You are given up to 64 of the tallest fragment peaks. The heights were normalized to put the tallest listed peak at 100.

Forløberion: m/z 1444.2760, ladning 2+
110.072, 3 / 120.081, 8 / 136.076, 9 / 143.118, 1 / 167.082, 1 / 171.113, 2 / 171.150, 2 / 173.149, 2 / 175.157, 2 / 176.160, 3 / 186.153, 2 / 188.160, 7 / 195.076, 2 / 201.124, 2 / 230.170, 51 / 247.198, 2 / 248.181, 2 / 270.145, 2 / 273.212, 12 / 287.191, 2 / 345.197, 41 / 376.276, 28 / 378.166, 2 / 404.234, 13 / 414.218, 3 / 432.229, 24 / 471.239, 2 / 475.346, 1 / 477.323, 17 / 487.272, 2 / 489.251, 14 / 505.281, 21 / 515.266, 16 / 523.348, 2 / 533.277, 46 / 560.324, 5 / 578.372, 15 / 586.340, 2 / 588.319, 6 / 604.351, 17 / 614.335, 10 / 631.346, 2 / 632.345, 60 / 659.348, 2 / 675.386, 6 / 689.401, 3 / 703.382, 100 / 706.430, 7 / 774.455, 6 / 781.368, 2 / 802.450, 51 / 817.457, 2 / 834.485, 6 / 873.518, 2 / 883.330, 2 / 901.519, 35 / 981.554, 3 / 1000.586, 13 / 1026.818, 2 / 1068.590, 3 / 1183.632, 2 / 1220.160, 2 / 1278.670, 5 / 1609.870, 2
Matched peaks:
376.276,y1
477.323,y2
578.372,y3
706.430,y4
834.485,y5
981.554,y6
1068.590,y7
1609.870,y12
345.197,b1
432.229,b2
533.277,b3
632.345,b4
703.382,b5
802.450,b6
901.519,b7
1000.586,b8
1278.670,b10
689.401,y4-NH3
817.457,y5-NH3
1220.160,y20-NH3++
414.218,b2-H2O
515.266,b3-H2O
614.335,b4-H2O
404.234,a2
505.281,a3
604.351,a4
675.386,a5
774.455,a6
873.518,a7
143.118,VA-CO internal
171.113,VA internal
201.124,TV internal
378.166,VYD internal
120.081,imm F
136.076,imm Y
230.170,intact tag
Suggested sequence: (tmt)-DSTVAVVVYDITNVNSFQQTTK(tmt) 0.99
Elemental formula: C122[13C]8H209N29[15N]2O42
Calculated monoisotopic mass: 2886.5380 Da
Intensity explained: 88%
Cleavages seen: 16 of 21
Organism: Mus musculus
Neutral mass: 2886.537 Da

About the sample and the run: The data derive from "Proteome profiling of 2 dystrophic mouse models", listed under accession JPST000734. The origin of the sample is Mus musculus. Sample conditions: strain: C57BL/6 background; material: tibialis anterior muscle; health: mixed: healthy and Duchenne muscular dystrophy models; time: 16 weeks of age; multiplexed genotypes: wild type, mdx, mdx52 (3 mice each); fraction: IEF fraction 17. Proteins were proteolysed with trypsin. Mass spectrometer: Q Exactive. Fragmentation method: HCD.